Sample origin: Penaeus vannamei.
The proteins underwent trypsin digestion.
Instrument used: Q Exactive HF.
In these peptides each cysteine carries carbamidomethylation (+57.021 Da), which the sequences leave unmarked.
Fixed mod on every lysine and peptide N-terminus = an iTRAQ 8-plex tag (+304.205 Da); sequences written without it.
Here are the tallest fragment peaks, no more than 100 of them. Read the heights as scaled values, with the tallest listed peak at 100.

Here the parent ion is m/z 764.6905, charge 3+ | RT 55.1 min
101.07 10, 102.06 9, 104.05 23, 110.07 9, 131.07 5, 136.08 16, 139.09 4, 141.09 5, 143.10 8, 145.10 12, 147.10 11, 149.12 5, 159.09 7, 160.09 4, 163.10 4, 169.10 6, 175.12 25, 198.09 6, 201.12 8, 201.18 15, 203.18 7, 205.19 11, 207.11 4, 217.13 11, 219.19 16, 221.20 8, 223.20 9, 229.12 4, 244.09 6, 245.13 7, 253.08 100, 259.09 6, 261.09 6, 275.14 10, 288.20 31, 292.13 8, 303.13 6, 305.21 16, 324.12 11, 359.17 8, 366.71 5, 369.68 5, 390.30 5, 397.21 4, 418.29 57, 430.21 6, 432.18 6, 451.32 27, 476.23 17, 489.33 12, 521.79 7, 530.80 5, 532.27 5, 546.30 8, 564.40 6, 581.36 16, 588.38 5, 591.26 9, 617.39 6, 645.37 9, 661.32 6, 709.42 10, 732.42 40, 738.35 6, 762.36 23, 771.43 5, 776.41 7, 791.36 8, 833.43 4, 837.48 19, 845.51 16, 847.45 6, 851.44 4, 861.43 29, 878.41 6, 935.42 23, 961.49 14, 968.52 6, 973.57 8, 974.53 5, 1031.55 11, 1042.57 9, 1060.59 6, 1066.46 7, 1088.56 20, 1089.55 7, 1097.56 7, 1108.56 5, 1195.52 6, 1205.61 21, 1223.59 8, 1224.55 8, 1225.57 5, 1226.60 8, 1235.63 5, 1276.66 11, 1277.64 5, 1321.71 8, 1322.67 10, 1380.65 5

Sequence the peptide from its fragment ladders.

The precursor ion at m/z 764.6905 carries charge 3+, so its neutral mass is 2291.050 Da.

Here is the y series, read from the C-terminus and starting from water plus a proton (19.018):
y1 175.12: +156.10 = R
y3 476.23: +301.11 = tentatively D + W, order unknown
y4 591.26: +115.03 = D
y6 791.36: +200.10 = tentatively L/I + S, or T + V, order unknown
y7 878.41: +87.05 = S
y8 935.42: +57.01 = G
y9 1066.46: +131.04 = M
y10 1195.52: +129.06 = E
Intact peptide (MH+) less the final y ion: 1096.54 = an open gap

In the b series, reading runs from the N-terminus and begins at a proton (1.007):
b1 418.29: +417.28 = L/I with the terminal +304.21
b2 581.36: +163.07 = Y
b3 709.42: +128.06 = Q
b4 837.48: +128.06 = Q
b5 968.52: +131.04 = M
b6 1097.56: +129.04 = E
b7 1226.60: +129.04 = E

Reading, N- to C-terminus: LYQQMEEMGS[200.10]D[301.11]R (unresolved stretches are given as masses). Any L could be I.

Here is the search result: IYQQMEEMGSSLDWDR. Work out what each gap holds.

200.10: SL, 200.116 by calculation
301.11: WD, 301.106 by calculation
Its calculated mass is 2291.051 Da, and the precursor gives 2291.050.

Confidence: near certain
Assigned peaks: 175.12 is y1, 476.23 is y3, 591.26 is y4, 791.36 is y6, 878.41 is y7, 935.42 is y8, 1066.46 is y9, 1195.52 is y10, 418.29 is b1, 581.36 is b2, 709.42 is b3, 837.48 is b4, 968.52 is b5, 1097.56 is b6, 1226.60 is b7, 390.30 is a1, 101.07 is immonium Q, 102.06 is immonium E, 104.05 is immonium M, 136.08 is immonium Y, 159.09 is immonium W